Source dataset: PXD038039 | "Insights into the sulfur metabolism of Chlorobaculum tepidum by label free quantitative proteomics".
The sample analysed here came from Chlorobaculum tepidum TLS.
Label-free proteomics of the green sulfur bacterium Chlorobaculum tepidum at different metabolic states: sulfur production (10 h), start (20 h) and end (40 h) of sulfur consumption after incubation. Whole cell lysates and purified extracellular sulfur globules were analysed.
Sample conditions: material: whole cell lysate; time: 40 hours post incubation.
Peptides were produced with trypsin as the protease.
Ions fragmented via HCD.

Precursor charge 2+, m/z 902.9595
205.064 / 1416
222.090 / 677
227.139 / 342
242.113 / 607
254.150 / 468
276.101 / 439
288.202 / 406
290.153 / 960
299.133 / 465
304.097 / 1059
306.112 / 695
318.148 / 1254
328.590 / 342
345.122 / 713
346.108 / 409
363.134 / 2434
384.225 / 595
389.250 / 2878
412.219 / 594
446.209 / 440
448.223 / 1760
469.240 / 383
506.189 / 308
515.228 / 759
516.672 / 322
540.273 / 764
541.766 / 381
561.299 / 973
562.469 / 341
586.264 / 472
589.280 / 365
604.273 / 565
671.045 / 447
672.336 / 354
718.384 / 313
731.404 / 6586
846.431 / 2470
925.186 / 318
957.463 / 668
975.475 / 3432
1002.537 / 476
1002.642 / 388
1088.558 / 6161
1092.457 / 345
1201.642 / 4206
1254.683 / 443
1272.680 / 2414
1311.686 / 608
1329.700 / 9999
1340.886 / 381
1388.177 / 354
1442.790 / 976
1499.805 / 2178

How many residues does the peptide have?
Residues: 18.

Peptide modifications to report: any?
Yes, this peptide has oxidation on M3.

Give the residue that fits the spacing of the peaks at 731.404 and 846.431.
The residue mass of aspartate (D) is 115.027, which matches the gap of 115.027.

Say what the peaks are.
205.064 [int M[Oxidation]G], 242.113 [b3-CH4SO], 276.101 [int AM[Oxidation]G], 288.202 [y2], 299.133 [b4-CH4SO], 306.112 [b3], 318.148 [int M[Oxidation]GI], 345.122 [b4-H2O], 363.134 [b4], 389.250 [y3], 412.219 [b5-CH4SO], 469.240 [b6-CH4SO], 515.228 [b6-H2O], 561.299 [y5], 586.264 [b7-H2O], 604.273 [b7], 731.404 [y7], 846.431 [y8], 957.463 [y9-H2O], 975.475 [y9], 1088.558 [y10], 1201.642 [y11], 1272.680 [y12], 1311.686 [y13-H2O], 1329.700 [y13], 1442.790 [y14], 1499.805 [y15]

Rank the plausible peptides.
SAM[Oxidation]GIGALLEDGLGDTIR - 99%

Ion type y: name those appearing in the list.
y2, y3, y5, y7, y8, y9, y10, y11, y12, y13, y14 and y15.

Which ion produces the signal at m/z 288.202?
That peak, m/z 288.202, is y2: the last 2 residues (IR), charge 1+.

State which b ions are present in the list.
b3, b4 and b7.

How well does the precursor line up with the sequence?
The theoretical m/z is 902.9591, which gives an error of +0.4 ppm.